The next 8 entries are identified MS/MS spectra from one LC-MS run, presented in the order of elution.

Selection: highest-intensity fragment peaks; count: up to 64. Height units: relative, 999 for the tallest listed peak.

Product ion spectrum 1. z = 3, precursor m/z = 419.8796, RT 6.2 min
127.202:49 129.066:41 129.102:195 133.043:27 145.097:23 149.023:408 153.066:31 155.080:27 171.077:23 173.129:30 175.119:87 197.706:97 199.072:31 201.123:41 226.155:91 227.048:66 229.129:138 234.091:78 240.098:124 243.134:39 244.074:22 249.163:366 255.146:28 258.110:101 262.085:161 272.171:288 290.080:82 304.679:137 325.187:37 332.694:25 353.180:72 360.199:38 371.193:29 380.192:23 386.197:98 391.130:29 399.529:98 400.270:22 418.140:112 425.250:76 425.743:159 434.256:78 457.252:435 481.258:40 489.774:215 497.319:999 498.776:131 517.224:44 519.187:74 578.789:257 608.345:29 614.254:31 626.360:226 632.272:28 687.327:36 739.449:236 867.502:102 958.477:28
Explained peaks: [(175.12, "y1 +R"), (272.17, "y2 +P"), (400.27, "y3 +K"), (497.32, "y4 +P"), (249.16, "y4++"), (626.36, "y5 +E"), (739.45, "y6 +L"), (867.50, "y7 +Q"), (434.26, "y7++"), (498.78, "y8++ +E"), (578.79, "y9++ +C[+57.0215]"), (386.20, "y9+++"), (262.09, "b2 +TC[+57.0215]"), (391.13, "b3 +E"), (519.19, "b4 +Q"), (632.27, "b5 +L"), (255.15, "y2-NH3"), (608.35, "y5-H2O"), (304.68, "y5-H2O++"), (425.25, "y7-H2O++"), (425.74, "y7-NH3++"), (489.77, "y8-H2O++"), (244.07, "b2-H2O"), (614.25, "b5-H2O"), (234.09, "a2"), (226.16, "int PK"), (240.10, "int EQ-H2O"), (243.13, "int LE"), (258.11, "int EQ"), (290.08, "int C[+57.0215]E"), (353.18, "int EQL-H2O"), (371.19, "int EQL"), (418.14, "int C[+57.0215]EQ"), (133.04, "immonium C(cam)")]
Possible identities: {"TC[+57.0215]EQLEPKPR": "99%"}

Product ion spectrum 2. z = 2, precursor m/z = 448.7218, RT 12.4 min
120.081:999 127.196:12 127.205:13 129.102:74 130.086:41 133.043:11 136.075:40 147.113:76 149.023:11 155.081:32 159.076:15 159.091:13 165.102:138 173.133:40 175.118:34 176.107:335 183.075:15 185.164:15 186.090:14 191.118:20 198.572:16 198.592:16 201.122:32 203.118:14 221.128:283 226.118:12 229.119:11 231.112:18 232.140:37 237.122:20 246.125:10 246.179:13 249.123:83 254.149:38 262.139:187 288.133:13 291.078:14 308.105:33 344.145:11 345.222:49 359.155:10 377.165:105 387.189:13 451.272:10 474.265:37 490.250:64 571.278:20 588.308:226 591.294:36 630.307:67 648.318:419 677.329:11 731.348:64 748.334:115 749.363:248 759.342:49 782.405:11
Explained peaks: [(147.11, "y1 +K"), (262.14, "y2 +D"), (377.17, "y3 +D"), (490.25, "y4 +L"), (591.29, "y5 +T"), (648.32, "y6 +G"), (749.36, "y7 +T"), (249.12, "b2 +FT"), (129.10, "y1-H2O"), (130.09, "y1-NH3"), (359.16, "y3-H2O"), (630.31, "y6-H2O"), (231.11, "b2-H2O"), (288.13, "b3-H2O"), (221.13, "a2"), (159.08, "int TG"), (201.12, "int LD-CO"), (229.12, "int LD"), (344.15, "int LDD"), (387.19, "int GTLD"), (120.08, "immonium F")]
Possible identities: {"FTGTLDDK": "99%"}

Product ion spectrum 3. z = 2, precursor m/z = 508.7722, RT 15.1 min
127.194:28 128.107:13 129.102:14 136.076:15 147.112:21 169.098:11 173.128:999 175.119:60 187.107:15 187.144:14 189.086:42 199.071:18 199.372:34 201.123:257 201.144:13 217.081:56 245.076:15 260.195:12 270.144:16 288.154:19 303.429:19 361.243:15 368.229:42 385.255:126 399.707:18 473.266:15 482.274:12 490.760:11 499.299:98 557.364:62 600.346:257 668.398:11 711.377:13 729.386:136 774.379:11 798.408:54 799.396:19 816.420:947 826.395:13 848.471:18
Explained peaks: [(175.12, "y1 +R"), (385.26, "y3 +PI"), (499.30, "y4 +N"), (600.35, "y5 +T"), (729.39, "y6 +E"), (816.42, "y7 +S"), (201.12, "b2 +SL"), (288.15, "b3 +S"), (368.23, "y3-NH3"), (482.27, "y4-NH3"), (711.38, "y6-H2O"), (798.41, "y7-H2O"), (799.40, "y7-NH3"), (399.71, "y7-H2O++"), (270.14, "b3-H2O"), (173.13, "a2"), (189.09, "int SE-CO"), (199.07, "int SE-H2O"), (217.08, "int SE")]
Possible identities: {"SLSETNPIR": "99%"}

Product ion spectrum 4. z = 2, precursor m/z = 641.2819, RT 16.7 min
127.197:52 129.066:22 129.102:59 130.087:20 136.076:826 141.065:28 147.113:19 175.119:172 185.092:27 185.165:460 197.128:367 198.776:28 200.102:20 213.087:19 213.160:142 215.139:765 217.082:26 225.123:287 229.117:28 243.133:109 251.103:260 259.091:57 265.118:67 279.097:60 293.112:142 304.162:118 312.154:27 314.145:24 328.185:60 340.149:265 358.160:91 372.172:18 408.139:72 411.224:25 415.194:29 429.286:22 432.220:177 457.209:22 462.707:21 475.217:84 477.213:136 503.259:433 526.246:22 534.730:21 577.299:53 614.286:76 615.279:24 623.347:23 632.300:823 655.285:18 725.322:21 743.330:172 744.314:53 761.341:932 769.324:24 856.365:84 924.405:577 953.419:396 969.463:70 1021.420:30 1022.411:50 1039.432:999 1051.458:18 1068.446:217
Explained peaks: [(175.12, "y1 +R"), (304.16, "y2 +E"), (432.22, "y3 +Q"), (503.26, "y4 +A"), (632.30, "y5 +E"), (761.34, "y6 +E"), (924.41, "y7 +Y"), (462.71, "y7++"), (1039.43, "y8 +D"), (243.13, "b2 +EL"), (358.16, "b3 +D"), (415.19, "y3-NH3"), (614.29, "y5-H2O"), (615.28, "y5-NH3"), (743.33, "y6-H2O"), (744.31, "y6-NH3"), (372.17, "y6-H2O++"), (1021.42, "y8-H2O"), (1022.41, "y8-NH3"), (225.12, "b2-H2O"), (340.15, "b3-H2O"), (215.14, "a2"), (200.10, "int AQ"), (229.12, "int LD"), (251.10, "int DY-CO"), (259.09, "int EE"), (265.12, "int YE-CO"), (279.10, "int DY"), (293.11, "int YE"), (408.14, "int DYE"), (136.08, "immonium Y")]
Possible identities: {"ELDYEEAQER": "99%"}

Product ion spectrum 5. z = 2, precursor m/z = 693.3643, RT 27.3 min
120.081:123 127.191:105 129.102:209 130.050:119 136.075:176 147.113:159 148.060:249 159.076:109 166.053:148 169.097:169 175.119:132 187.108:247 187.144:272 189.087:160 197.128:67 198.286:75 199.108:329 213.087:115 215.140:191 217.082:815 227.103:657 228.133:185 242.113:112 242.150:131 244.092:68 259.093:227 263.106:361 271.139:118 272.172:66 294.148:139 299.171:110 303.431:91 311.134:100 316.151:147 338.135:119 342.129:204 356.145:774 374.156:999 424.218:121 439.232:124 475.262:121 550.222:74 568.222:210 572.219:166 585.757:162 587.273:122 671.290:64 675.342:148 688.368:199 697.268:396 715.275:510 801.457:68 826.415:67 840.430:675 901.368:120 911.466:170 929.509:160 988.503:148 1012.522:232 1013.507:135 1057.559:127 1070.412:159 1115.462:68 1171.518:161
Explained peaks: [(175.12, "y1 +R"), (475.26, "y4 +VNS"), (688.37, "y6 +NV"), (801.46, "y7 +L"), (929.51, "y8 +Q"), (1057.56, "y9 +Q"), (911.47, "b8"), (311.13, "b3-H2O")]
Possible identities: {"EAQQQLNVVNSR": "90%"}

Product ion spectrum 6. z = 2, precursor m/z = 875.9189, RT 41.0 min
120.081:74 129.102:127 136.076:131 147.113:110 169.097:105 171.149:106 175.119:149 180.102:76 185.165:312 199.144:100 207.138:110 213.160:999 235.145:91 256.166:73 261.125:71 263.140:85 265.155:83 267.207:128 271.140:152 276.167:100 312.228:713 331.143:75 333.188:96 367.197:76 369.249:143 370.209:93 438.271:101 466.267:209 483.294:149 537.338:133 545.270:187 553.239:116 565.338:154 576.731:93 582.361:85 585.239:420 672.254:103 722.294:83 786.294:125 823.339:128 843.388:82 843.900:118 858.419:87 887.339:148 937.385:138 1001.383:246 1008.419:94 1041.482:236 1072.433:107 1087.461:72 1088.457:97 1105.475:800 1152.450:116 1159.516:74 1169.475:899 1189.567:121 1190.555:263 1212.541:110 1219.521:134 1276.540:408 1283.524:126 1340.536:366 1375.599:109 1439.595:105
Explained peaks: [(147.11, "y1 +K"), (672.25, "y5"), (786.29, "y6 +N"), (887.34, "y7 +T"), (1001.38, "y8 +N"), (1072.43, "y9 +A"), (1169.48, "y10 +P"), (585.24, "y10++"), (1283.52, "y11 +N"), (1340.54, "y12 +G"), (1439.60, "y13 +V"), (213.16, "b2 +VL"), (312.23, "b3 +V"), (582.36, "b6 +VGN"), (129.10, "y1-H2O"), (722.29, "y6-CH4SO"), (823.34, "y7-CH4SO"), (937.39, "y8-CH4SO"), (1008.42, "y9-CH4SO"), (1105.48, "y10-CH4SO"), (1152.45, "y10-NH3"), (553.24, "y10-CH4SO++"), (576.73, "y10-NH3++"), (1219.52, "y11-CH4SO"), (1276.54, "y12-CH4SO"), (565.34, "b6-NH3"), (185.17, "a2"), (169.10, "int PA"), (171.15, "int VV-CO"), (199.14, "int VV"), (256.17, "int VVG"), (271.14, "int VGN"), (369.25, "int LVVG"), (370.21, "int VVGN")]
Possible identities: {"VLVVGNPANTNC[+57.0215]M[+15.9949]M[+15.9949]AK": "99%"}

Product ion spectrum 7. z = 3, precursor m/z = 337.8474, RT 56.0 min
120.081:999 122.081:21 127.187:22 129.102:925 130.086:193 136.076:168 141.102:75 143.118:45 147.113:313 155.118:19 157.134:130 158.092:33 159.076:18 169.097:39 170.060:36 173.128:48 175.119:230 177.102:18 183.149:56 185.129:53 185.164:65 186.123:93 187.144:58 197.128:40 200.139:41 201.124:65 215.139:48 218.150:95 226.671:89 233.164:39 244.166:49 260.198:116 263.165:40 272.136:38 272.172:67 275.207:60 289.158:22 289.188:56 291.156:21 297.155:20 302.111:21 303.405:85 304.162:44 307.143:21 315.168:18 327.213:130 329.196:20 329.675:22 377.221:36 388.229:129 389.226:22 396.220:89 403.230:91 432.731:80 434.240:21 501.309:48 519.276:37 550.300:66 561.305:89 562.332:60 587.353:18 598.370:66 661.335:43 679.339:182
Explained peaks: [(147.11, "y1 +K"), (218.15, "y2 +A"), (289.19, "y3 +A"), (403.23, "y4 +N"), (550.30, "y5 +F"), (679.34, "y6 +E"), (432.73, "y8++ +GK"), (129.10, "y1-H2O"), (130.09, "y1-NH3"), (200.14, "y2-H2O"), (201.12, "y2-NH3"), (661.34, "y6-H2O"), (158.09, "b3-H2O++"), (177.10, "a2"), (297.16, "int GKE-H2O"), (315.17, "int GKE"), (120.08, "immonium F")]
Possible identities: {"FGKEFNAAK": "99%"}

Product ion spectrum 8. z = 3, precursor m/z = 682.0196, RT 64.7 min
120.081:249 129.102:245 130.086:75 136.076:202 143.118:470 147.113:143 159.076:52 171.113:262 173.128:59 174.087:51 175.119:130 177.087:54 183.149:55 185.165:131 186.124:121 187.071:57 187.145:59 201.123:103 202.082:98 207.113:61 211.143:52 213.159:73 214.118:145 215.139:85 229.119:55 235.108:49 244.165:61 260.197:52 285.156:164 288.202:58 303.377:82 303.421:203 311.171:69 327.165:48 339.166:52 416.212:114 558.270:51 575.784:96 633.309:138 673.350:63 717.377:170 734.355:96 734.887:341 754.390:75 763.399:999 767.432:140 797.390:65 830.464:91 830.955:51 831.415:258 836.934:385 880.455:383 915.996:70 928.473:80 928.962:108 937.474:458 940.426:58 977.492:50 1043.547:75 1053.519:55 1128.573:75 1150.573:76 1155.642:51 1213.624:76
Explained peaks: [(175.12, "y1 +R"), (633.31, "y6"), (734.36, "y7 +T"), (831.42, "y8 +P"), (416.21, "y8++"), (1128.57, "y11 +PSL"), (763.40, "y15++"), (836.93, "y16++ +F"), (880.46, "y17++ +S"), (937.47, "y18++ +N"), (171.11, "b2 +AV"), (285.16, "b3 +N"), (1213.62, "b12"), (734.89, "b15++ +PTG"), (754.39, "y15-H2O++"), (928.47, "y18-H2O++"), (928.96, "y18-NH3++"), (558.27, "b6-H2O"), (143.12, "a2"), (159.08, "int TG"), (173.13, "int SL-CO"), (174.09, "int NS-CO"), (183.15, "int LP-CO"), (186.12, "int VN-CO"), (201.12, "int SL"), (202.08, "int NS"), (207.11, "int SF-CO"), (211.14, "int LP"), (214.12, "int VN"), (235.11, "int SF"), (327.17, "int PTGA"), (120.08, "immonium F")]
Possible identities: {"AVNSFGPSRPSLPTGAGIC[+57.0215]R": "99%"}

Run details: Proteins were proteolysed with trypsin. The technique used to fragment the peptides was HCD.